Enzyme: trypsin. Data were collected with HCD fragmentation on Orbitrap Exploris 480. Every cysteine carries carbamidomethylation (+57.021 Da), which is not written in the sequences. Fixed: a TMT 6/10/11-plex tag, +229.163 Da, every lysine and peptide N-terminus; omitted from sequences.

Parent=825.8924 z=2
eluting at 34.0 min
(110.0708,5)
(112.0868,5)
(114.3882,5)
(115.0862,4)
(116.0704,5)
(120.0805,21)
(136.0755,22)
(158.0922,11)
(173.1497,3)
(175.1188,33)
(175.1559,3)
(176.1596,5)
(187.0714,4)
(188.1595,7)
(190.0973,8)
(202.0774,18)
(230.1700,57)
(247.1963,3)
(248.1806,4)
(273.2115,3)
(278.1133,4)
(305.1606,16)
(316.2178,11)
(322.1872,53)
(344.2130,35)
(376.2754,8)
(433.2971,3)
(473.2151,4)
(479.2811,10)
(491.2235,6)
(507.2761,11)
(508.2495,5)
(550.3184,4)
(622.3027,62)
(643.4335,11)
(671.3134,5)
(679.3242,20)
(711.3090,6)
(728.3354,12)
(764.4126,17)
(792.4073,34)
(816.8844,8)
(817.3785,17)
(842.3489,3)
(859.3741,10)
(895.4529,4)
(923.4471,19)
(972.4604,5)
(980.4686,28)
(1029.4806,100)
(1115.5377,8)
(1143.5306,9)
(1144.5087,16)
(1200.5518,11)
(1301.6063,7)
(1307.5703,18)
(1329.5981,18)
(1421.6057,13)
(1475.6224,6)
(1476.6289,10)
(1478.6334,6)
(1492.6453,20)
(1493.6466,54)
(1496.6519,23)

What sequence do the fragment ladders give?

For the precursor at m/z 825.8924 in charge state 2+, the neutral mass is 1649.770 Da.

Stepping through the y ions from the C-terminus, beginning from water plus a proton (19.018):
y1 175.1188: +156.1010 = R
y2 322.1872: +147.0684 = F
y ion 508.2495: +186.0623 = possibly W, or A + D, or E + G (order not shown)
y ion 671.3134: +163.0639 = Y
y ion 728.3354: +57.0220 = G
y ion 859.3741: +131.0387 = M
y ion 972.4604: +113.0863 = L/I
y ion 1029.4806: +57.0202 = G
y ion 1144.5087: +115.0281 = D
y ion 1307.5703: +163.0616 = Y
What remains between the final y ion and the whole peptide (MH+)? 343.21 = N with the terminal +229.16

b fragments, read from the N-terminus, starting with one proton (1.007):
b1 344.2130: +343.2057 = N with the terminal +229.16
b2 507.2761: +163.0631 = Y
b3 622.3027: +115.0266 = D
b4 679.3242: +57.0215 = G
b5 792.4073: +113.0831 = L/I
b6 923.4471: +131.0398 = M
b7 980.4686: +57.0215 = G
b8 1143.5306: +163.0620 = Y
b9 1200.5518: +57.0212 = G
b10 1329.5981: +129.0463 = E
Subtract the last b ion from the whole peptide (MH+, less water): 303.17 = possibly F + R (order not shown)

The match is the peptide NYDGLMGYGEFR. Its calculated mass is 1649.771 Da. Note that the steps do not separate L from I.

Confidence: 99%
Fragment annotation:
ion	m/z
Imm-R-NH3	112.09
Imm-F	120.08
Imm-Y	136.08
y1-NH3	158.09
y1	175.12
internal-GE	187.07
intact tag	230.17
internal-GYG	278.11
y2-NH3	305.16
a1	316.22
y2	322.19
b1	344.21
a2	479.28
y4-NH3	491.22
b2	507.28
y4	508.25
b3	622.30
y5	671.31
b4	679.32
y6-NH3	711.31
y6	728.34
a5	764.41
b5	792.41
p-H2O 2+	816.88
p-NH3 2+	817.38
y7-NH3	842.35
y7	859.37
a6	895.45
b6	923.45
y8	972.46
b7	980.47
y9	1029.48
a8	1115.54
b8	1143.53
y10	1144.51
b9	1200.55
a10	1301.61
y11	1307.57
b10	1329.60